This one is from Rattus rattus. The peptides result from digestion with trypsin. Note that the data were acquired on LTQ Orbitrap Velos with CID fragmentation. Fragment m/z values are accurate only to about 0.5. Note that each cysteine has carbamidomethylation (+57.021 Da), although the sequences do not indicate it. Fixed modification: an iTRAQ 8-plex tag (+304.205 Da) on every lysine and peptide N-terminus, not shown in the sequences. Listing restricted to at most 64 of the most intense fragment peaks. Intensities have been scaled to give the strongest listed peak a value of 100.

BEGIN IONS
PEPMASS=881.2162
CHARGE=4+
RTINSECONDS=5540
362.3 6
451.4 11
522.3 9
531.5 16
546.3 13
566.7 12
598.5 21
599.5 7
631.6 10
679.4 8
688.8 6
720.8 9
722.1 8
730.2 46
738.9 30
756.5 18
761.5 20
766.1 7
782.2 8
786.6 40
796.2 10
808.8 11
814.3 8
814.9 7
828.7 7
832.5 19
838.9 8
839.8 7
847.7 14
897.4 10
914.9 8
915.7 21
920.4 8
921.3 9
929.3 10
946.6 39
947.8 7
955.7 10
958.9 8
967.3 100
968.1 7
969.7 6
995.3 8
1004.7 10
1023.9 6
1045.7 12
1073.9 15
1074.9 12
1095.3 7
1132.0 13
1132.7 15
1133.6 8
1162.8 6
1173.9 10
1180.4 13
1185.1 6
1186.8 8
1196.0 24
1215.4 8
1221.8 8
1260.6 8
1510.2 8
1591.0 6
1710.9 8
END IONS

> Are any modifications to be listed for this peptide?
Yes - oxidation on M7.

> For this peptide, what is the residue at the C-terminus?
K, that is, lysine.

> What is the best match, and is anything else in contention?
1. GPSPLTM(ox)GAQDTLPVAAAFTETVNAYFK [high]

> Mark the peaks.
967.3 y15^2; 786.6 b13-H2O^2; 946.6 y5; 738.9 b12^2; 1196.0 y19^2; 598.5 y2; 761.5 y3; 832.5 y4; 756.5 b5; 531.5 b8^2; 1073.9 b19^2; 1132.7 b9; 1132.0 y18^2; 546.3 b3; 1045.7 y6; 451.4 y1; 1004.7 b7; 955.7 b17-H2O^2; 929.3 b16^2; 1260.6 b10; 1186.8 y19-H2O^2; 1133.6 b9+i; 599.5 y2+i; 947.8 y5+i; 1023.9 y16^2; 362.3 b1

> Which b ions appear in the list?
b1, b3, b5, b7, b8, b9, b10, b12, b16 and b19.